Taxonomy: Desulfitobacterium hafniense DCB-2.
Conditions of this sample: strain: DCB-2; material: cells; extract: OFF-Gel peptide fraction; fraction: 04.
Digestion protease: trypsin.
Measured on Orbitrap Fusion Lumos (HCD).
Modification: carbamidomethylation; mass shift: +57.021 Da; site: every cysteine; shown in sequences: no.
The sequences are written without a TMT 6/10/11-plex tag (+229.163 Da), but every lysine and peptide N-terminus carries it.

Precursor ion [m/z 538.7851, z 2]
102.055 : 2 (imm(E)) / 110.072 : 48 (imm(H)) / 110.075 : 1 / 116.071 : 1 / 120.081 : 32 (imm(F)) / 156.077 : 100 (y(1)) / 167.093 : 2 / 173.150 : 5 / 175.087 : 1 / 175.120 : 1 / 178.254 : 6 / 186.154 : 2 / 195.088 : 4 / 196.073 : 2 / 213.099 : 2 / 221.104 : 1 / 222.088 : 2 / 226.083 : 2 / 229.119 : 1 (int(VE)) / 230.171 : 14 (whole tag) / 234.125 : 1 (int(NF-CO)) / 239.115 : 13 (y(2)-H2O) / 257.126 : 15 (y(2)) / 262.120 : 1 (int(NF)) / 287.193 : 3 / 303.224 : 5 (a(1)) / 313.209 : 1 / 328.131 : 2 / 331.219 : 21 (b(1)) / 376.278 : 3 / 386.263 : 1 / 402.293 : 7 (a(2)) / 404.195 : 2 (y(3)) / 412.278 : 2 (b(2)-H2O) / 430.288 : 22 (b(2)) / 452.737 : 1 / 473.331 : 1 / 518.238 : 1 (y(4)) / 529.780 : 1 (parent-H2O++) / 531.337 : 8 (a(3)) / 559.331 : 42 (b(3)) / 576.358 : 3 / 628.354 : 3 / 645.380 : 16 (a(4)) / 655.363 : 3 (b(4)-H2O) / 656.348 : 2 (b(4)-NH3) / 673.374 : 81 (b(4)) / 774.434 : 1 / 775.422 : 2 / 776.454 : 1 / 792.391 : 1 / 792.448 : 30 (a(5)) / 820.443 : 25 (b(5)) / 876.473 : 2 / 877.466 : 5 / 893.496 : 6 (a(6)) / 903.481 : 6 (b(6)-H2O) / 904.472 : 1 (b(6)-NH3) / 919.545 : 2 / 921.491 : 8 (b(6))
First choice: TVENFTH
Posterior probability: 0.99
Formula: C45[13C]4H74N11[15N]O15 | Calculated monoisotopic mass: 1075.5501 Da | Error: +5.1 ppm | Explained intensity: 89% | Backbone bonds with an ion: 6 of 6 | Protein match: FAD linked oxidase domain protein (Dhaf_4518, B8FWM1) | Position in protein: 261-267 | Precursor neutral mass: 1075.556 Da | Termini: one end was not made by the enzyme